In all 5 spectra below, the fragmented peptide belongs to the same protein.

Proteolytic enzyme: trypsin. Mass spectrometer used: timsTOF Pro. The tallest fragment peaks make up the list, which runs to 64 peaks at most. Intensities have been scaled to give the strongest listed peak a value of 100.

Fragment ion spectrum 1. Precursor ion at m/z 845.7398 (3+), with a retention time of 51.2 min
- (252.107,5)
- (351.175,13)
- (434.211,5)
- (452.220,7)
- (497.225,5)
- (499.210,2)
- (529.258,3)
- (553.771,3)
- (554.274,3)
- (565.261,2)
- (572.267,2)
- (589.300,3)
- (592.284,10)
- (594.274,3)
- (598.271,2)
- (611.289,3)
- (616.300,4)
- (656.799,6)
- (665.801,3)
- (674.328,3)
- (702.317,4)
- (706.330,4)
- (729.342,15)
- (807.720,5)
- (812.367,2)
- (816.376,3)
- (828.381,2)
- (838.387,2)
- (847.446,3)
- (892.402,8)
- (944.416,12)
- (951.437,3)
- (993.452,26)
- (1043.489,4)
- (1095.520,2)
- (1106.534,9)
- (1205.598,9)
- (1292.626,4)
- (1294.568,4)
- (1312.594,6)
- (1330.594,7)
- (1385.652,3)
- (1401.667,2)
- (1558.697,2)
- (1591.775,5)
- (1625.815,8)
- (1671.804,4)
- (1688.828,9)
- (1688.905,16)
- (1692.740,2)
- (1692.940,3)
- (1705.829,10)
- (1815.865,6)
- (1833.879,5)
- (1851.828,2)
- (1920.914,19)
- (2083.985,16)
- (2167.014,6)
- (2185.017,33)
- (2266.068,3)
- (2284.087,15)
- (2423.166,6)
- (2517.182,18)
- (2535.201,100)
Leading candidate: GGHVTYSQGGLEGSVLTYHC[Carbamidomethyl]SLGR
ID confidence: very strong
Runners-up: n/a
Fragment ions: 252.107 = b_3, 351.175 = b_4, 434.211 = b_5-H2O, 452.220 = b_5, 497.225 = y_8^2+, 529.258 = b_11^2+, 553.771 = y_9^2+, 554.274 = y_9^2+ 13C, 592.284 = y_5, 656.799 = b_14-H2O^2+, 665.801 = b_14^2+, 702.317 = b_7, 706.330 = b_15-H2O^2+, 729.342 = y_6, 807.720 = y_22^3+, 812.367 = b_8-H2O, 892.402 = y_7, 944.416 = b_10, 993.452 = y_8, 1106.534 = y_9, 1205.598 = y_10, 1292.626 = y_11, 1312.594 = b_14-H2O, 1330.594 = b_14, 1591.775 = y_14, 1705.829 = y_16, 1815.865 = y_17-H2O, 1833.879 = y_17, 1920.914 = y_18, 2083.985 = y_19, 2167.014 = y_20-H2O, 2185.017 = y_20, 2266.068 = y_21-H2O, 2284.087 = y_21, 2535.201 = precursor

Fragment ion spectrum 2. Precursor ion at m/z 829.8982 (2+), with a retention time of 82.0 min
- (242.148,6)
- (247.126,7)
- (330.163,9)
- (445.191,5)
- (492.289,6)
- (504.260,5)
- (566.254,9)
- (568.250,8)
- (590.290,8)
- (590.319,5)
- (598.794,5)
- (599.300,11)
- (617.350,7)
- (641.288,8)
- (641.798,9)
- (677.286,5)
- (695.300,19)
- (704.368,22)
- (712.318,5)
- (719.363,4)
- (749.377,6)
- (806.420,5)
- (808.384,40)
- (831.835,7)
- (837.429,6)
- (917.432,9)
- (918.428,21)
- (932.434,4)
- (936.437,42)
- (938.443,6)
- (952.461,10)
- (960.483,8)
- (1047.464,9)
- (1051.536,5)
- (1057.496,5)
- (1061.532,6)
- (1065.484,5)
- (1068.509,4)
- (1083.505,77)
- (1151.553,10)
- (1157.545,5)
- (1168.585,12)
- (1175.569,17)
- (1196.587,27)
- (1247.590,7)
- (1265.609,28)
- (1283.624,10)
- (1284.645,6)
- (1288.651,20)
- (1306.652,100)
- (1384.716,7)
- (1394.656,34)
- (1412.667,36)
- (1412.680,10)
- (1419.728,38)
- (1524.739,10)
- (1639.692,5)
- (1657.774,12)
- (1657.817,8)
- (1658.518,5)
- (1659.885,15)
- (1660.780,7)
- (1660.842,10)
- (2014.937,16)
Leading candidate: EHLGEEIQFLSEID
ID confidence: very strong
Runners-up: n/a
Fragment ions: 242.148 = int IQ, 247.126 = y_2, 330.163 = int LSE, 445.191 = y_4-H2O, 566.254 = b_5, 590.290 = b_10-NH3^2+, 598.794 = b_10^2+, 677.286 = b_6-H2O, 695.300 = b_6, 808.384 = b_7, 918.428 = b_8-H2O, 936.437 = b_8, 1065.484 = b_9-H2O, 1083.505 = b_9, 1196.587 = b_10, 1265.609 = b_11-H2O, 1283.624 = b_11, 1394.656 = b_12-H2O, 1412.667 = b_12

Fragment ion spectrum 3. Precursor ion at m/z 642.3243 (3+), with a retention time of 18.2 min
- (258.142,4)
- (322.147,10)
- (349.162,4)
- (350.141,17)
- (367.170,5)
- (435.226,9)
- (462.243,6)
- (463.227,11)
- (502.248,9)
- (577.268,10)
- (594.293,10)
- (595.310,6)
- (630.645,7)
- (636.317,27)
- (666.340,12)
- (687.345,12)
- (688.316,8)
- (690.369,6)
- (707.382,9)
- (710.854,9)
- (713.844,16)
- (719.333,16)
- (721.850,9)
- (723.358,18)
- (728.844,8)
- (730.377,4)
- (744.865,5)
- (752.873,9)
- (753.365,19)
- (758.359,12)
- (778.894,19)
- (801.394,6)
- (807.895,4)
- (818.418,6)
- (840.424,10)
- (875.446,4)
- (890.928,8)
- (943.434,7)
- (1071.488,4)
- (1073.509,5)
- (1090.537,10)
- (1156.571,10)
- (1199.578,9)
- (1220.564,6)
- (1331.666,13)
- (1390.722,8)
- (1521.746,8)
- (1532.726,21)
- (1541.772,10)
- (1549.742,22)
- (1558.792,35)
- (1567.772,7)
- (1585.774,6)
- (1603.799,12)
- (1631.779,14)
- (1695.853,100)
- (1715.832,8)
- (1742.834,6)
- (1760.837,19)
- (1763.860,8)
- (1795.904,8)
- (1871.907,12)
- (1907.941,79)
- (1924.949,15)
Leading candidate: QTHINLQSQRPSC[Carbamidomethyl]VEK
ID confidence: very strong
Runners-up: n/a
Fragment ions: 258.142 = y_2-H2O, 349.162 = b_3-H2O, 350.141 = b_3-NH3, 367.170 = b_3, 462.243 = b_4-H2O, 463.227 = b_4-NH3, 502.248 = y_8^2+, 577.268 = b_5-NH3, 594.293 = b_5, 595.310 = b_10-NH3^2+, 636.317 = precursor-H2O^3+, 666.340 = y_11^2+, 687.345 = b_12-NH3^2+, 690.369 = b_6-NH3, 707.382 = b_6, 719.333 = y_6, 723.358 = y_12^2+, 818.418 = b_7-NH3, 875.446 = y_7, 1073.509 = y_9-NH3, 1090.537 = y_9, 1331.666 = y_11, 1390.722 = b_12, 1532.726 = b_13-H2O, 1541.772 = y_13-NH3, 1558.792 = y_13, 1631.779 = b_14-H2O, 1695.853 = y_14, 1760.837 = b_15-H2O, 1924.949 = precursor

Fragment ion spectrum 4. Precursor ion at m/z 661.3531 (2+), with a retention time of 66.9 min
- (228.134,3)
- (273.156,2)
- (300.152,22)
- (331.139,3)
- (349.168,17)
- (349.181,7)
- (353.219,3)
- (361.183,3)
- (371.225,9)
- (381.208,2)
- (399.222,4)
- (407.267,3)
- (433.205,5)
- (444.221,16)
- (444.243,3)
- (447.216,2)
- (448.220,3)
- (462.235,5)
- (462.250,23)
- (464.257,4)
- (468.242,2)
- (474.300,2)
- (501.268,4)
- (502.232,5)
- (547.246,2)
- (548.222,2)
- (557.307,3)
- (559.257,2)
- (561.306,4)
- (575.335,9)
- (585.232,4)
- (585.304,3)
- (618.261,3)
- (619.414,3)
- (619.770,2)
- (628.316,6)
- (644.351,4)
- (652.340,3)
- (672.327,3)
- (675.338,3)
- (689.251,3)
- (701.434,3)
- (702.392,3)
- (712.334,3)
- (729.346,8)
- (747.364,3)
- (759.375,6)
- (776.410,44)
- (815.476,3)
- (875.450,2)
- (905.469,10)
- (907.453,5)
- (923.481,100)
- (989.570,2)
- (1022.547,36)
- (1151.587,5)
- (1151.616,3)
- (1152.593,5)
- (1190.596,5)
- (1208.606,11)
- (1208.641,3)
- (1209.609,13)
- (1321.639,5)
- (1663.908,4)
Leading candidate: LGEVFNSIISDK
ID confidence: very strong
Runners-up: n/a
Fragment ions: 300.152 = b_3, 349.168 = y_3, 361.183 = int VFN, 371.225 = a_4, 381.208 = b_4-H2O, 399.222 = b_4, 433.205 = int GEVF, 444.243 = y_4-H2O, 462.235 = int FNSI, 462.250 = y_4, 575.335 = y_5, 644.351 = y_6-H2O, 652.340 = precursor-H2O^2+, 729.346 = b_7-H2O, 747.364 = b_7, 759.375 = y_7-NH3, 776.410 = y_7, 905.469 = y_8-H2O, 923.481 = y_8, 1022.547 = y_9, 1151.587 = y_10, 1152.593 = y_10 13C, 1190.596 = y_11-H2O, 1208.606 = y_11, 1209.609 = y_11 13C

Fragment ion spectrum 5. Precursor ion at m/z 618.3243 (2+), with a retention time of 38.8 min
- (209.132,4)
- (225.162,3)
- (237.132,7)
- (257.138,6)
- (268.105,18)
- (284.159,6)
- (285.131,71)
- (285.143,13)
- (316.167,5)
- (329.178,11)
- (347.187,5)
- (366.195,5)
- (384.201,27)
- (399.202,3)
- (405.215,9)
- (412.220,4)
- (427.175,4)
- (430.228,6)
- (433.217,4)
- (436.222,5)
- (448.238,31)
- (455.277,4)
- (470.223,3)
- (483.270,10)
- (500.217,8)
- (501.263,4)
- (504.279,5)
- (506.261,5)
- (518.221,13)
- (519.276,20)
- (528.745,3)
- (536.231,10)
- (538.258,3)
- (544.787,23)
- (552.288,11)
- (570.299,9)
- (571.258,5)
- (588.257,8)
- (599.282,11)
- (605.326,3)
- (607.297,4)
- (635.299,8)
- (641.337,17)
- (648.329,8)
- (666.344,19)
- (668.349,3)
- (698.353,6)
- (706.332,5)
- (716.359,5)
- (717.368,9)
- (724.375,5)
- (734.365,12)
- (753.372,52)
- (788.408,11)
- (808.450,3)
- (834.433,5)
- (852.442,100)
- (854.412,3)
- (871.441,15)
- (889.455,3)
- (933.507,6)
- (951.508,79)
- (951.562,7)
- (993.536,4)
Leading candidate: FHVVSFATEAK
ID confidence: very strong
Runners-up: n/a
Fragment ions: 237.132 = int HV, 257.138 = a_2, 285.131 = b_2, 329.178 = y_3-H2O, 347.187 = y_3, 366.195 = b_3-H2O, 384.201 = b_3, 430.228 = y_4-H2O, 436.222 = b_8-H2O^2+, 448.238 = y_4, 455.277 = a_4, 483.270 = b_4, 501.263 = y_5-H2O, 519.276 = y_5, 544.787 = y_10^2+, 552.288 = b_5-H2O, 570.299 = b_5, 648.329 = y_6-H2O, 666.344 = y_6, 717.368 = b_6, 753.372 = y_7, 788.408 = b_7, 834.433 = y_8-H2O, 852.442 = y_8, 871.441 = b_8-H2O, 889.455 = b_8, 933.507 = y_9-H2O, 951.508 = y_9

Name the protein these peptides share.
C3/C5 convertase (si:ch1073-280e3.1, A0A8C9ZQZ6, Sander lucioperca).

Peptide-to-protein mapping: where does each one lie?
GGHVTYSQGGLEGSVLTYHCSLGR (46-69), FHVVSFATEAK (313-323), LGEVFNSIISDK (468-479), QTHINLQSQRPSCVEK (646-661), EHLGEEIQFLSEID (762-775).

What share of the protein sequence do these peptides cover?
Residue count: 77 covered of 775 total (10%).